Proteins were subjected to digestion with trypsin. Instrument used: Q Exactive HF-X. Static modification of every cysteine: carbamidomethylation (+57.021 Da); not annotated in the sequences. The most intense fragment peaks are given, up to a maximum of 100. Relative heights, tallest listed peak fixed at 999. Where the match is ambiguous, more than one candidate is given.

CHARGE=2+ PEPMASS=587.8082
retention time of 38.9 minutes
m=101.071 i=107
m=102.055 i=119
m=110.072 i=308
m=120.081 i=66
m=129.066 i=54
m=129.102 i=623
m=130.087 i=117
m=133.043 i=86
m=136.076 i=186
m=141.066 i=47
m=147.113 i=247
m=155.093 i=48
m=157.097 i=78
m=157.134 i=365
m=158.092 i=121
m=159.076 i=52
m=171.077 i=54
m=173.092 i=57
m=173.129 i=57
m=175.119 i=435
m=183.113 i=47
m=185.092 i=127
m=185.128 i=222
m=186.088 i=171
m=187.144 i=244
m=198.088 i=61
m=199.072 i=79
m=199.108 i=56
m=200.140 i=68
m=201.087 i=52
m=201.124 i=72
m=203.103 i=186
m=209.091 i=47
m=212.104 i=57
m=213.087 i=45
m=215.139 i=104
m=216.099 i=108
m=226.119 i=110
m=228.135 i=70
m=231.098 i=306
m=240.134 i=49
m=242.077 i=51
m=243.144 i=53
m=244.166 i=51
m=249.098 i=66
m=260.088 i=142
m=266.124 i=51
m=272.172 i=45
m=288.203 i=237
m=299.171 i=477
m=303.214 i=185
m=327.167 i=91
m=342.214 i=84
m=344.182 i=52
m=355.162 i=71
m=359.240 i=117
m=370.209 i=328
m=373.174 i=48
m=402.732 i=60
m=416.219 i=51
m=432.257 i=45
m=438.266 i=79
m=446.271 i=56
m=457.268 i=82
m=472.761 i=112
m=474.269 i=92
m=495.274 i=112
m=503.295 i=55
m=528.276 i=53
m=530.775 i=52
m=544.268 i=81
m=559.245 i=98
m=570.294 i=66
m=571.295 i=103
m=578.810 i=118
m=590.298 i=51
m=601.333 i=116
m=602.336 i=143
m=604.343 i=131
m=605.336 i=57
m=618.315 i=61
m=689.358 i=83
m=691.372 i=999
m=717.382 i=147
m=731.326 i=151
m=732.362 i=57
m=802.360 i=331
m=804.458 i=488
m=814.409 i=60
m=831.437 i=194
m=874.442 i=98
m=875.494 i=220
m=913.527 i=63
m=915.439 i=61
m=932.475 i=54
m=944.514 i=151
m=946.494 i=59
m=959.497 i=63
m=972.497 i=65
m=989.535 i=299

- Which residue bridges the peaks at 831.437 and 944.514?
  The spacing comes out at 113.077. That corresponds to leucine or isoleucine (L/I), residue mass 113.084.

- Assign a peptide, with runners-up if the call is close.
  TEINKDDLAR
Match confidence: 98%

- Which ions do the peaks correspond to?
  102.055 [E immonium]; 158.092 [y1-NH3]; 175.119 [y1]; 203.103 [a2]; 213.087 [b2-H2O]; 231.098 [b2]; 342.214 [y3-NH3]; 344.182 [b3]; 359.240 [y3]; 416.219 [y7^2]; 472.761 [y8^2]; 474.269 [y4]; 528.276 [y9-H2O^2]; 717.382 [y6]; 814.409 [y7-NH3]; 831.437 [y7]; 944.514 [y8]

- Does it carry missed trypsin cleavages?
  Yes: after K5 (1 in all).